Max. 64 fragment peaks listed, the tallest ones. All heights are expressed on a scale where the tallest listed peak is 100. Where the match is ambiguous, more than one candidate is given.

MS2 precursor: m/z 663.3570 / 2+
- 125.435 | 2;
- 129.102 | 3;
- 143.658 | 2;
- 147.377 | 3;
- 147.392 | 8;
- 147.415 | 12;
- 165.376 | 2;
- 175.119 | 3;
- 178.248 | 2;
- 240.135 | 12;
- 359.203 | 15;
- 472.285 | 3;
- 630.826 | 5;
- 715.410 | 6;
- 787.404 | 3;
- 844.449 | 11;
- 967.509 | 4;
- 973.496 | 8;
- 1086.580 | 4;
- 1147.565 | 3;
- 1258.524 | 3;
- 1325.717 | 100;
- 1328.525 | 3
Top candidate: (-17.03)-QKLEEDKLPSR (prob. 99%)
PTMs: cyclisation to pyroglutamate on the N-terminus; Formula: C57H96N16O20; Calculated monoisotopic mass: 1324.6987 Da; Precursor error: +0.6 ppm; Matched intensity: 30%
Ion assignments:
* 175.119 = y1
* 359.203 = y3
* 472.285 = y4
* 715.410 = y6
* 844.449 = y7
* 973.496 = y8
* 1086.580 = y9
* 240.135 = b2
* 967.509 = b8

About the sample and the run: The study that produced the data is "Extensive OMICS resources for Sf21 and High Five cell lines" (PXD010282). The study's record names Spodoptera frugiperda and Trichoplusia ni. Sample conditions: strain: High Five; material: cells; extract: tryptic peptides, high pH reversed-phase prefractionated; method: MaxQuant Andromeda peak list, HCD FTMS. The peptides result from digestion with trypsin. Fragment peaks have been charge-reduced to 1+ wherever their charge could be determined.